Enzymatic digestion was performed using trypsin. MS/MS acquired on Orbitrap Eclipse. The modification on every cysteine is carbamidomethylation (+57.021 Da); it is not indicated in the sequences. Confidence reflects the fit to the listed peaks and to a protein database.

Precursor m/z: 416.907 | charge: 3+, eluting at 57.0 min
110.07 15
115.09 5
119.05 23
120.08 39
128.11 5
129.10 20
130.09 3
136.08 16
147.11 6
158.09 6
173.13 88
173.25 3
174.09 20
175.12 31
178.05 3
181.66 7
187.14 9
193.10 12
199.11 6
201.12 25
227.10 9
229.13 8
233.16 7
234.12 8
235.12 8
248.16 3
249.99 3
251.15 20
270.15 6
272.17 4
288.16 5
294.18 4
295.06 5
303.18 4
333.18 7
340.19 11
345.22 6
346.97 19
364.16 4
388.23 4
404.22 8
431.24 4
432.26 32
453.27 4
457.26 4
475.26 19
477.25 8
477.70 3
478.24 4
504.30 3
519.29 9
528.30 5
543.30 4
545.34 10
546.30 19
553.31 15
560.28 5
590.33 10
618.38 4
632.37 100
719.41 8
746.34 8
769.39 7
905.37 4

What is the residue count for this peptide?
It contains 11 residues.

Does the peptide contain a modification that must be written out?
No, nothing to report.

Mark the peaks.
175.12 = y1 +R, 303.18 = y2 +Q, 404.22 = y3 +T, 475.26 = y4 +A, 546.30 = y5 +A, 251.15 = b2 +LH, 477.25 = b4 +PE, 590.33 = b5 +I, 158.09 = y1-NH3, 457.26 = y4-H2O, 229.13 = y4-H2O++, 528.30 = y5-H2O, 110.07 = imm H

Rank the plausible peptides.
LHPEILAATQR (prob. 99%)

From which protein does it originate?
Putative amidase AmiA2 (amiA2, P9WQ99), residues 287 to 297.

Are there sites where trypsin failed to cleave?
There are none.